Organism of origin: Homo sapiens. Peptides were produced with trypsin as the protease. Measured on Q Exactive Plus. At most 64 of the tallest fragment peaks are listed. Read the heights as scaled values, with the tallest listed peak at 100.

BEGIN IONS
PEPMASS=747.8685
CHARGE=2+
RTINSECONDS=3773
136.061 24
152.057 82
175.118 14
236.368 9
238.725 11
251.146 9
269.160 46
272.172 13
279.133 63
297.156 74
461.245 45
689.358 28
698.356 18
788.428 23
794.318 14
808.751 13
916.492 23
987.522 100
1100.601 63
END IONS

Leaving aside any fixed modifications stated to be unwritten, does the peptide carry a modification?
Yes, as follows: phosphorylation on S2.

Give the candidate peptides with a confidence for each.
{"NS[+79.9663]ILAQVLDQSAR": 0.99}

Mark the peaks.
mz,ion
175.118,y1
297.156,b3-H3PO4
461.245,y4
689.358,y6
788.428,y7
916.492,y8
987.522,y9
1100.601,y10

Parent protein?
Programmed cell death protein 5 (PDCD5, O14737), residues 41 to 53.

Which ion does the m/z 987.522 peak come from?
The peak at m/z 987.522 is y9: the last 9 residues (AQVLDQSAR), charge 1+.